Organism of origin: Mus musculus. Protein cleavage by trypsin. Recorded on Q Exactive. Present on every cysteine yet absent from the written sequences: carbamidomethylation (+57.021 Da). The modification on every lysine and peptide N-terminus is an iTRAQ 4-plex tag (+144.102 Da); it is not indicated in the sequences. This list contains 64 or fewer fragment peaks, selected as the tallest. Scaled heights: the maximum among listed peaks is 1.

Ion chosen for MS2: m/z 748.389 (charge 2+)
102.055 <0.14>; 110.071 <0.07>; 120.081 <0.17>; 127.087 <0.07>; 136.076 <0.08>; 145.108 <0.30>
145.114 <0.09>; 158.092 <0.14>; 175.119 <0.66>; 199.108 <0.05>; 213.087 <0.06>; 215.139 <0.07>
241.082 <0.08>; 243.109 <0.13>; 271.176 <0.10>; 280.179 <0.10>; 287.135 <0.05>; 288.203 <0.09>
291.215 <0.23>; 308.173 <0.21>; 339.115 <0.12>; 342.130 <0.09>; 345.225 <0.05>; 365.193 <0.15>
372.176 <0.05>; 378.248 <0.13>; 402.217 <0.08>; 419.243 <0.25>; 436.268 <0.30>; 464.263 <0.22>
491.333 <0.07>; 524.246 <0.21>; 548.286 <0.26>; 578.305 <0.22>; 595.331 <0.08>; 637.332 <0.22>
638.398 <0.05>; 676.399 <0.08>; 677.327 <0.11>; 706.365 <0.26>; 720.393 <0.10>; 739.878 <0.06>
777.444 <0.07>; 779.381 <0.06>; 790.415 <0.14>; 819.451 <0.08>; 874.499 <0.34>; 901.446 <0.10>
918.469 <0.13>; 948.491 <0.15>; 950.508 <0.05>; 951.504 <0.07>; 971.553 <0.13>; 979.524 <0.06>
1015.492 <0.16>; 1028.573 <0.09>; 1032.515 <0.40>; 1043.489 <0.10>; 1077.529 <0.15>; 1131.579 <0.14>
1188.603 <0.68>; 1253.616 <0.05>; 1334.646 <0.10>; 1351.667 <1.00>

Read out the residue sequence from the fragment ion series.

With a charge of 2+, the precursor at m/z 748.389 amounts to 1494.763 Da as a neutral molecule.

y ladder, read from the C-terminal end, beginning with water plus a proton (19.018):
y1 175.119: +156.101 = R
y2 288.203: +113.084 = L/I
y3 419.243: +131.040 = M
y4 548.286: +129.043 = E
y5 677.327: +129.041 = E
y6 790.415: +113.088 = L/I
y7 918.469: +128.054 = Q
y8 1032.515: +114.046 = N
y9 1131.579: +99.064 = V
y10 1188.603: +57.024 = G
Delta mass, final y ion to intact peptide (MH+): 307.17 = Y with the terminal +144.10

b ions read from the N-terminal end; the starting point is a proton (1.007):
b1 308.173: +307.166 = Y with the terminal +144.10
b2 365.193: +57.020 = G
b3 464.263: +99.070 = V
b4 578.305: +114.042 = N
b5 706.365: +128.060 = Q
b6 819.451: +113.086 = L/I
b7 948.491: +129.040 = E
b8 1077.529: +129.038 = E
From the last b ion up to MH+ less water: 400.23 = an unassigned stretch

matched_peptide = YGVNQLEEMLR; calculated_mass = 1494.762 Da. Telling L from I takes more than these masses.

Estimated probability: 0.99
Labelled peaks: 1188.603 [y(10)], 175.119 [y(1)], 1032.515 [y(8)], 145.108 [intact tag], 436.268 [a(3)], 548.286 [y(4)], 706.365 [b(5)], 419.243 [y(3)], 464.263 [b(3)], 578.305 [b(4)], 308.173 [b(1)], 1015.492 [y(8)-NH3], 1077.529 [b(8)], 365.193 [b(2)], 948.491 [b(7)], 102.055 [immonium E], 1131.579 [y(9)], 790.415 [y(6)], 158.092 [y(1)-NH3], 243.109 [NQ internal], 918.469 [y(7)], 677.327 [y(5)], 271.176 [y(2)-NH3], 280.179 [a(1)], 901.446 [y(7)-NH3], 288.203 [y(2)], 136.076 [immonium Y], 819.451 [b(6)], 402.217 [y(3)-NH3], 739.878 [p-NH3++], 372.176 [LEE internal]